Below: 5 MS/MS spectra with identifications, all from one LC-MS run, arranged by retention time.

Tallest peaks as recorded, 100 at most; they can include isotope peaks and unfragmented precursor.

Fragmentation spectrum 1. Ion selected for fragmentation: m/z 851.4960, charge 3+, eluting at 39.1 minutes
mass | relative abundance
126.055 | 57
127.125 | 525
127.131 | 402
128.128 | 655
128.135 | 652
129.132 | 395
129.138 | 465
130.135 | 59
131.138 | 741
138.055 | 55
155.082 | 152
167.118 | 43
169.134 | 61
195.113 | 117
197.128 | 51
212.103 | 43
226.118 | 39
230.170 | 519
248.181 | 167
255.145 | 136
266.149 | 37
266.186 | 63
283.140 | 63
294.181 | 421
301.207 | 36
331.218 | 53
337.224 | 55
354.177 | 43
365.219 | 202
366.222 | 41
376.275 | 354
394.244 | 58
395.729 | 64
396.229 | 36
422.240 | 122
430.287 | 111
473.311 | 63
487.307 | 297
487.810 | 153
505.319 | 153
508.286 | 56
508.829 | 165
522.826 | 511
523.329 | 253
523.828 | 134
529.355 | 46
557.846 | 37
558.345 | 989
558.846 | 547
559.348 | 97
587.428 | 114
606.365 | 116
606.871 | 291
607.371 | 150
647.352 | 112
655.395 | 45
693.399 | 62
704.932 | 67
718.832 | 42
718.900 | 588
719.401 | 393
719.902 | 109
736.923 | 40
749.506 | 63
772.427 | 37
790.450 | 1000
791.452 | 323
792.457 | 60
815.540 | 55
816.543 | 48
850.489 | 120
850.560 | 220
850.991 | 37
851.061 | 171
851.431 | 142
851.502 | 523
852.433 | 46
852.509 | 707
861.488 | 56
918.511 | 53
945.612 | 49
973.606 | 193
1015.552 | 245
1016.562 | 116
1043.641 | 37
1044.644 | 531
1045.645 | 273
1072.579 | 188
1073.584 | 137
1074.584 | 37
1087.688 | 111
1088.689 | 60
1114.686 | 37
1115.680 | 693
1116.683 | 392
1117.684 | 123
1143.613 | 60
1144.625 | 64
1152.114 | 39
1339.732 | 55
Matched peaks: 127.125 reporter, 127.131 reporter, 128.128 reporter, 128.135 reporter, 129.132 reporter, 129.138 reporter, 130.135 reporter, 131.138 reporter, 155.082 int. GP, 167.118 int. PP-CO, 169.134 int. PV-CO, 195.113 int. PP, 197.128 int. PV, 212.103 int. GPG, 226.118 int. AGP, 230.170 intact tag, 266.149 int. APP, 283.140 int. AGPG, 294.181 int. PPV, 365.219 int. APPV, 366.222 int. APPV isotope, 376.275 y1, 395.729 y5++, 396.229 y5++ isotope, 422.240 y6-H2O++, 487.307 b5++, 487.810 b5++ isotope, 505.319 y2, 508.286 y8++, 522.826 b6++, 523.329 b6++ isotope, 523.828 b6++ 2nd isotope, 558.345 b7++, 558.846 b7++ isotope, 559.348 b7++ 2nd isotope, 587.428 b1, 606.365 y3, 606.871 b8++, 607.371 b8++ isotope, 655.395 b9++, 693.399 y4, 704.932 b10++, 718.900 y13++, 719.401 y13++ isotope, 719.902 y13++ 2nd isotope, 790.450 y5, 791.452 y5 isotope, 792.457 y5 2nd isotope, 815.540 b3, 816.543 b3 isotope, 861.488 y6, 918.511 y7, 945.612 a5, 973.606 b5, 1015.552 y8, 1016.562 y8 isotope, 1044.644 b6, 1045.645 b6 isotope, 1072.579 y9, 1073.584 y9 isotope, 1074.584 y9 2nd isotope, 1087.688 a7, 1088.689 a7 isotope, 1115.680 b7, 1116.683 b7 isotope, 1117.684 b7 2nd isotope, 1143.613 y10, 1144.625 y10 isotope, 1339.732 y12
Shortlist:
1. [+229.1629]-K[+229.1629]VESAAAPPVAGPGAPSTEK[+229.1629] picked at isotope +1 | 99%
Chemical formula: C105[13C]12H194N25[15N]3O34; Monoisotopic mass: 2550.4626 Da; Measured neutral mass: 2551.466 Da (M+1 peak)

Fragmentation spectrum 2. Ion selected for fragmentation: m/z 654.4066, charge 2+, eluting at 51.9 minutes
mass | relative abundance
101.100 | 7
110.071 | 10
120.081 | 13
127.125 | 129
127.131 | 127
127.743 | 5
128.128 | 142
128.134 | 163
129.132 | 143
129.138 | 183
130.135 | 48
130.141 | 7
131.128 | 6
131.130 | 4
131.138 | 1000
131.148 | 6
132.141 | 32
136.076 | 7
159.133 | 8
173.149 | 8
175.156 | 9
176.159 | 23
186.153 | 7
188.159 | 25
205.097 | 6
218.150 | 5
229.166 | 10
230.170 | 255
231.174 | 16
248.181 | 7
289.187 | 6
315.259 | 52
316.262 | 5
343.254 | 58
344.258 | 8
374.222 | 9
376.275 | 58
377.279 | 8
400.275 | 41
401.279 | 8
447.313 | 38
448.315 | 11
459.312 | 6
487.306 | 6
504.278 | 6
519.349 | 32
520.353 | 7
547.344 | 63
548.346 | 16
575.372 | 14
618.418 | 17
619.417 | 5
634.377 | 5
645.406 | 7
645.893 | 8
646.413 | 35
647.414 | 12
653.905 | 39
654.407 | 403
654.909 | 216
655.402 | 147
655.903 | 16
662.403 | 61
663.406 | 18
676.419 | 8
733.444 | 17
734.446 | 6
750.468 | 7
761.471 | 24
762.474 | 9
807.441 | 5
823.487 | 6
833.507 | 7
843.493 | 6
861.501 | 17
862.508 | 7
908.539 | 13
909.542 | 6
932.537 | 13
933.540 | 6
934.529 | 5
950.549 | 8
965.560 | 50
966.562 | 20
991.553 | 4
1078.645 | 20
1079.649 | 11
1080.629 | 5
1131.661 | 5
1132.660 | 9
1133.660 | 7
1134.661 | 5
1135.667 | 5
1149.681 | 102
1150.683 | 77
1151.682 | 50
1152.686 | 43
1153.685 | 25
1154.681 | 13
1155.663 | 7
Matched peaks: 120.081 F immonium, 127.125 reporter, 127.131 reporter, 128.128 reporter, 128.134 reporter, 129.132 reporter, 129.138 reporter, 130.135 reporter, 130.141 reporter, 131.130 reporter, 131.138 reporter, 131.148 reporter, 132.141 reporter isotope, 205.097 int. GF, 230.170 intact tag, 231.174 intact tag isotope, 315.259 a1, 316.262 a1 isotope, 343.254 b1, 344.258 b1 isotope, 376.275 y1, 377.279 y1 isotope, 400.275 b2, 401.279 b2 isotope, 447.313 y2, 448.315 y2 isotope, 519.349 a3, 520.353 a3 isotope, 547.344 b3, 548.346 b3 isotope, 575.372 y3, 618.418 a4, 619.417 a4 isotope, 645.406 p-H2O++, 645.893 p-NH3++, 646.413 b4, 647.414 b4 isotope, 654.407 p++, 654.909 p++ isotope, 662.403 y4, 663.406 y4 isotope, 733.444 b5, 734.446 b5 isotope, 761.471 y5, 762.474 y5 isotope, 833.507 a6, 843.493 b6-H2O, 861.501 b6, 862.508 b6 isotope, 908.539 y6, 909.542 y6 isotope, 932.537 b7, 933.540 b7 isotope, 965.560 y7, 966.562 y7 isotope
Shortlist:
1. [+229.1629]-LGFVSQAK[+229.1629] | 99%
Chemical formula: C55[13C]8H104N12[15N]2O15; Monoisotopic mass: 1306.8015 Da; Precursor error: -2.2 ppm; Measured neutral mass: 1306.799 Da; Termini: one end was not made by the enzyme

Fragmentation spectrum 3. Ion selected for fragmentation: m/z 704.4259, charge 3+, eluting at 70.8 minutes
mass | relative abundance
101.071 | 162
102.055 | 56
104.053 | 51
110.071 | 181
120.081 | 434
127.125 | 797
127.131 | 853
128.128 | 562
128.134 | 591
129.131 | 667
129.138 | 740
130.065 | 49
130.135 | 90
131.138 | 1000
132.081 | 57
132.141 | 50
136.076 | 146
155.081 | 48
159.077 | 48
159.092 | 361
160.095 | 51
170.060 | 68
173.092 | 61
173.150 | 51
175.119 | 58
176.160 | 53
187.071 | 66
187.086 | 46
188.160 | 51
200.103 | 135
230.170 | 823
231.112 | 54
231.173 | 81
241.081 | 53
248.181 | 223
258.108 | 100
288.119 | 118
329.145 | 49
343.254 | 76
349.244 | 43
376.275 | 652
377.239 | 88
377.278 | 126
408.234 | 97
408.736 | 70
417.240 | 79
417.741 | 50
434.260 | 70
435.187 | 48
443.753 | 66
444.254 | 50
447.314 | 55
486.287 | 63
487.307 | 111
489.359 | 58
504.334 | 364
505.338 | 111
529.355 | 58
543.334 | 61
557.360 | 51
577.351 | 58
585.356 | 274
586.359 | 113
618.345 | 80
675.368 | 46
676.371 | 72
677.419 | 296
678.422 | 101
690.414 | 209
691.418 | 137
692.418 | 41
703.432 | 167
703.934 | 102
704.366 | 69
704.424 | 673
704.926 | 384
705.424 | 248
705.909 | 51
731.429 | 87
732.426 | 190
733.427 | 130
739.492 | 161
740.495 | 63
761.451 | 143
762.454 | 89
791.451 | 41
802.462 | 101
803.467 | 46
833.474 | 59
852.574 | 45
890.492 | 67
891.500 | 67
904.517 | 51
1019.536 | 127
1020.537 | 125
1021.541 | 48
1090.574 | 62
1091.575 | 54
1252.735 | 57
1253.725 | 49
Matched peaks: 101.071 Q immonium, 127.125 reporter, 127.131 reporter, 128.128 reporter, 128.134 reporter, 129.131 reporter, 129.138 reporter, 130.135 reporter, 131.138 reporter, 132.141 reporter isotope, 230.170 intact tag, 231.173 intact tag isotope, 343.254 b1, 376.275 y1, 377.278 y1 isotope, 577.351 y3, 739.492 b5, 740.495 b5 isotope, 802.462 y5, 803.467 y5 isotope, 852.574 b6
Shortlist:
1. [+229.1629]-LLSPVIAQVSAPQSNK[+229.1629] picked at isotope +1 | 90%
Chemical formula: C89[13C]8H166N22[15N]2O27; Monoisotopic mass: 2109.2563 Da; Measured neutral mass: 2110.256 Da (M+1 peak)

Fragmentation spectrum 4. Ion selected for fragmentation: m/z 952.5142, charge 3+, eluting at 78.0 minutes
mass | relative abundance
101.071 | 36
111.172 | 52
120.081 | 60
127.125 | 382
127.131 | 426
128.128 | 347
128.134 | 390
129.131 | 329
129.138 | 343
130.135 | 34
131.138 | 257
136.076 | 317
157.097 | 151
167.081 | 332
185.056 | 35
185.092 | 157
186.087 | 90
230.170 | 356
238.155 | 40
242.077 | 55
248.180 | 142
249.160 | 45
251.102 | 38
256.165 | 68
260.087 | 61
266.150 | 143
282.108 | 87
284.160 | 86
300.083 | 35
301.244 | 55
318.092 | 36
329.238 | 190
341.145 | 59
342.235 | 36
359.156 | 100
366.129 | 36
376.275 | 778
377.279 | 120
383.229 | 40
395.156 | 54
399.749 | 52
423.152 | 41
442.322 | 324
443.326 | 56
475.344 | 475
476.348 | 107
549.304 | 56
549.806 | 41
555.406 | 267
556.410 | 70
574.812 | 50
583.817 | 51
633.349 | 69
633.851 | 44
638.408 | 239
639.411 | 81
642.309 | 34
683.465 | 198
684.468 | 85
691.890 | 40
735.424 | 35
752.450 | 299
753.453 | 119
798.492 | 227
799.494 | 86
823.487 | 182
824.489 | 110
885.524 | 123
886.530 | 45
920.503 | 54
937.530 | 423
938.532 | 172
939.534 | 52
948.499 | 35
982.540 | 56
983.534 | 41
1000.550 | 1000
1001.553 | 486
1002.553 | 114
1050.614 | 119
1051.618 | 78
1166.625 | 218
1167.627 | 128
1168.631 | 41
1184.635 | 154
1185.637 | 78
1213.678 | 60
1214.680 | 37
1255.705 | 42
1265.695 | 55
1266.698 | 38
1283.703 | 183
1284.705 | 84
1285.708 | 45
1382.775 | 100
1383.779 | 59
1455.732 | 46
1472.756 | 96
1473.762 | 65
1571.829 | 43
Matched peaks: 101.071 Q immonium, 127.125 reporter, 127.131 reporter, 128.128 reporter, 128.134 reporter, 129.131 reporter, 129.138 reporter, 130.135 reporter, 131.138 reporter, 136.076 Y immonium, 157.097 int. VG, 167.081 int. PS-H2O, 185.092 int. PS, 186.087 int. NA, 230.170 intact tag, 242.077 int. GSD-H2O, 256.165 int. VVG, 260.087 int. GSD, 266.150 int. PSV-H2O, 284.160 int. PSV, 300.083 int. DSD-H2O, 301.244 a1, 318.092 int. DSD, 329.238 b1, 359.156 int. VGSD, 366.129 int. SDY, 376.275 y1, 377.279 y1 isotope, 383.229 int. PSVV, 423.152 int. GSDY, 442.322 b2, 443.326 b2 isotope, 475.344 y2, 476.348 y2 isotope, 555.406 b3, 556.410 b3 isotope, 638.408 y3, 639.411 y3 isotope, 683.465 b4, 684.468 b4 isotope, 735.424 y4-NH3, 752.450 y4, 753.453 y4 isotope, 798.492 b5, 799.494 b5 isotope, 823.487 y5, 824.489 y5 isotope, 885.524 b6, 886.530 b6 isotope, 920.503 y6-NH3, 937.530 y6, 938.532 y6 isotope, 939.534 y6 2nd isotope, 982.540 b7-H2O, 1000.550 b7, 1001.553 b7 isotope, 1002.553 b7 2nd isotope, 1050.614 y7, 1051.618 y7 isotope, 1166.625 b9-H2O, 1167.627 b9-H2O isotope, 1168.631 b9-H2O 2nd isotope, 1184.635 b9, 1185.637 b9 isotope, 1213.678 y8, 1214.680 y8 isotope, 1255.705 a10, 1265.695 b10-H2O, 1266.698 b10-H2O isotope, 1283.703 b10, 1284.705 b10 isotope, 1285.708 b10 2nd isotope, 1382.775 b11, 1383.779 b11 isotope, 1455.732 y11-NH3, 1472.756 y11, 1473.762 y11 isotope, 1571.829 y12
Shortlist:
1. [+229.1629]-VILQDSDPSVVGSDYINANYVK[+229.1629] picked at isotope +1 | 99%
Chemical formula: C122[13C]8H206N28[15N]2O41; Monoisotopic mass: 2853.5166 Da; Measured neutral mass: 2854.521 Da (M+1 peak)

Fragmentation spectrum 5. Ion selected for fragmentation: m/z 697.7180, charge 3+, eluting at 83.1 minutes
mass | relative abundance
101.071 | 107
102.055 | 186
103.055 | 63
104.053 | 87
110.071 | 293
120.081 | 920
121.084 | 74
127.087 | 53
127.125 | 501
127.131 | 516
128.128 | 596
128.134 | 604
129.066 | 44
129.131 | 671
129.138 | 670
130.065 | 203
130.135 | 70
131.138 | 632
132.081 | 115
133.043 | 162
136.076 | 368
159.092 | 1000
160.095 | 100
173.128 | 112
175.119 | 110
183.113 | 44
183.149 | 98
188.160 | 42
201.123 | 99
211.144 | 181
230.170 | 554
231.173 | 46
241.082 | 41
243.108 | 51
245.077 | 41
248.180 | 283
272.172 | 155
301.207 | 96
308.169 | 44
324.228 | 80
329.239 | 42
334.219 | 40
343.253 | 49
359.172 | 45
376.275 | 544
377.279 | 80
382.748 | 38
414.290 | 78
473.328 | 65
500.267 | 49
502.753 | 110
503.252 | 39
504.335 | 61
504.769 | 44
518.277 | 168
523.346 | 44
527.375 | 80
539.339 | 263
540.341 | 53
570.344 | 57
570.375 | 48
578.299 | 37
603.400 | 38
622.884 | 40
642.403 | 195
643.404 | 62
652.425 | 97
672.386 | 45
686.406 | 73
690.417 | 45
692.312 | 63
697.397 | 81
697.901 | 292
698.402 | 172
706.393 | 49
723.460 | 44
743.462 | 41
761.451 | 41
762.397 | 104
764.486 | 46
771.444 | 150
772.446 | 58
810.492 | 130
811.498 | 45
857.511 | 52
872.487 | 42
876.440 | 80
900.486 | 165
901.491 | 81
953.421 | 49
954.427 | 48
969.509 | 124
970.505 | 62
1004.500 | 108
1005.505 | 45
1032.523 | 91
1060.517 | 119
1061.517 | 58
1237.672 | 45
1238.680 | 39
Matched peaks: 101.071 Q immonium, 120.081 F immonium, 121.084 F immonium isotope, 127.125 reporter, 127.131 reporter, 128.128 reporter, 128.134 reporter, 129.131 reporter, 129.138 reporter, 130.135 reporter, 131.138 reporter, 136.076 Y immonium, 230.170 intact tag, 231.173 intact tag isotope, 359.172 int. PFN, 376.275 y1, 377.279 y1 isotope, 500.267 b3-H2O, 518.277 b3, 539.339 y2, 540.341 y2 isotope, 652.425 y3, 723.460 y4, 762.397 b5, 810.492 y5, 811.498 y5 isotope, 876.440 b6, 1004.500 b7, 1005.505 b7 isotope
Shortlist:
1. [+229.1629]-SNSPFNQYLSALYK[+229.1629] picked at isotope +1 | 99%
Chemical formula: C91[13C]8H150N20[15N]2O27; Monoisotopic mass: 2089.1250 Da; Measured neutral mass: 2090.132 Da (M+1 peak)

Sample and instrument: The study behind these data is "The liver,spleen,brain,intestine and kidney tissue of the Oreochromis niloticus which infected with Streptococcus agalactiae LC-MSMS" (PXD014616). The sample is from Oreochromis niloticus niloticus. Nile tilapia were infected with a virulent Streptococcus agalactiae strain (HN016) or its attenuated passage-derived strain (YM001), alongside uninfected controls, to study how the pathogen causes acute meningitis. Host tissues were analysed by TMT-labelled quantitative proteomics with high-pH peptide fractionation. Sample conditions: fraction: 10. Digestion protease: trypsin. Mass spectrometer: Q Exactive. Fragmentation method: HCD.